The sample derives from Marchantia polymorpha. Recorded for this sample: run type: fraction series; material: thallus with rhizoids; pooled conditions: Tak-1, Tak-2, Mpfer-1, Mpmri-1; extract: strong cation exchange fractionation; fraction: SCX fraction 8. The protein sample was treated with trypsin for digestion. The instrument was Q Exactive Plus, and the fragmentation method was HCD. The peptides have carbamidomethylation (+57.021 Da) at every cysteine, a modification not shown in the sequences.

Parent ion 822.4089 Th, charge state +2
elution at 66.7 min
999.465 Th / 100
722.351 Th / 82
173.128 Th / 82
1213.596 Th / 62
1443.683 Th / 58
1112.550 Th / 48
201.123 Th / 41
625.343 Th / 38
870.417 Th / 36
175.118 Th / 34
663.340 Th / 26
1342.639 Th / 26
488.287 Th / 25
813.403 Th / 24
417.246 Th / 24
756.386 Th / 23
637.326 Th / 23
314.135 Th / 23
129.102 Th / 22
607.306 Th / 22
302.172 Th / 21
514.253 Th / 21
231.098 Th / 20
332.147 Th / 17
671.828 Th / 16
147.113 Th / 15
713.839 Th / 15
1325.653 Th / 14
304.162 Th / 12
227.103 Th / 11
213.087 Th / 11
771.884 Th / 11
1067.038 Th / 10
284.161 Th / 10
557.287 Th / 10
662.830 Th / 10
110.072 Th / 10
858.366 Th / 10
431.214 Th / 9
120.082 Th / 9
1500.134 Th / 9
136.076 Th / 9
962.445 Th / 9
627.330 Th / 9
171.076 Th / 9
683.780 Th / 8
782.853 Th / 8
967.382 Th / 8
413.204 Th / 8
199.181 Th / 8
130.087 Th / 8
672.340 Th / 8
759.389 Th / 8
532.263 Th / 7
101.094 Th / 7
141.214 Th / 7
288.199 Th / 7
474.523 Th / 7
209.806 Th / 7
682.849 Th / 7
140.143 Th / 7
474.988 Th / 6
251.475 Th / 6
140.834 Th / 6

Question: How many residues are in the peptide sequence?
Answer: Its length is 14 residues.

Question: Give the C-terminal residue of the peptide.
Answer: Arginine (R)

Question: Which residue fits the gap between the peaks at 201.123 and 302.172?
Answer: Gap: 101.049 | Match: threonine (T) | Residue mass: 101.048

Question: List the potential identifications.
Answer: TVTETIENMHALER - very high

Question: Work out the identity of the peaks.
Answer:
110.072 imm. H
173.128 a2
175.118 y1
201.123 b2
213.087 int. TE-H2O
231.098 int. TE
284.161 b3-H2O
302.172 b3
304.162 y2
314.135 int. TET-H2O
332.147 int. TET
413.204 b4-H2O
417.246 y3
431.214 b4
488.287 y4
514.253 b5-H2O
532.263 b5
607.306 y10^2+
625.343 y5
627.330 b6-H2O
662.830 y11-H2O^2+
671.828 y11^2+
713.839 y12-NH3^2+
722.351 y12^2+
756.386 y6
771.884 y13^2+
813.403 p-H2O^2+
870.417 y7
999.465 y8
1112.550 y9
1213.596 y10
1342.639 y11
1443.683 y12

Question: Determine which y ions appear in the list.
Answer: y1, y2, y3, y4, y5, y6, y7, y8, y9, y10, y11, y12 and y13.

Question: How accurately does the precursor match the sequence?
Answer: The m/z calculates to 822.4065, so the error is +2.9 ppm.

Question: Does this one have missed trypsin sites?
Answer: No missed sites.